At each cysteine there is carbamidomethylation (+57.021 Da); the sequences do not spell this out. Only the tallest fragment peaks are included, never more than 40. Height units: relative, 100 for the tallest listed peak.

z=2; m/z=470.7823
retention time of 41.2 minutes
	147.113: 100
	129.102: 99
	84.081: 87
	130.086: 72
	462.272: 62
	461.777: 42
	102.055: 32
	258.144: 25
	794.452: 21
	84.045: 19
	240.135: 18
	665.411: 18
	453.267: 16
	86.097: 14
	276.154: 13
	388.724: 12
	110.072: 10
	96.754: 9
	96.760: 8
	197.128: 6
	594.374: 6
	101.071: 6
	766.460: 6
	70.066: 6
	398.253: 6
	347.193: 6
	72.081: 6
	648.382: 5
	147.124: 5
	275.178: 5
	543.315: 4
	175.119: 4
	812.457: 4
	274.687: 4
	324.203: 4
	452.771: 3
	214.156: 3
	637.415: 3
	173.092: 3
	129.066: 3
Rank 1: QLRPVAEK
Match confidence: 0.98
Mods: none; Monoisotopic mass: 939.5502 Da; Error: -0.1 ppm; Explained intensity: 88%; Protein: H(+)-transporting two-sector ATPase (TRIADDRAFT_50246, B3RW75); Location: 193-200; Precursor neutral mass: 939.550 Da; Residues the ladder does not order: Q1-R3, P4-V5
Fragment annotation:
| m/z | ion |
|---|---|
| 147.11 | y1 |
| 129.10 | y1-H2O |
| 84.08 | imm(K-NH3) |
| 130.09 | y1-NH3 |
| 462.27 | precursor-NH3^2 |
| 461.78 | precursor-H2O^2 |
| 102.06 | imm(E) |
| 258.14 | y2-H2O |
| 794.45 | b7 |
| 84.05 | imm(E-H2O) |
| 665.41 | b6 |
| 86.10 | imm(L/I) |
| 276.15 | y2 |
| 388.72 | b7-H2O^2 |
| 197.13 | internal PV |
| 594.37 | b5 |
| 101.07 | a1 |
| 766.46 | a7 |
| 70.07 | imm(P) |
| 398.25 | b3 |
| 347.19 | y3 |
| 72.08 | imm(V) |
| 648.38 | b6-NH3 |
| 543.32 | y5 |
| 324.20 | b6-H2O^2 |
| 214.16 | a2 |
| 637.42 | a6 |

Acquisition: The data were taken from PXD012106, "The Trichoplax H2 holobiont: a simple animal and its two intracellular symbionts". Species sampled: Trichoplax sp. H2. Sample details: material: whole animals. Protease for the digest: trypsin. MS/MS on Q Exactive, fragmentation by HCD.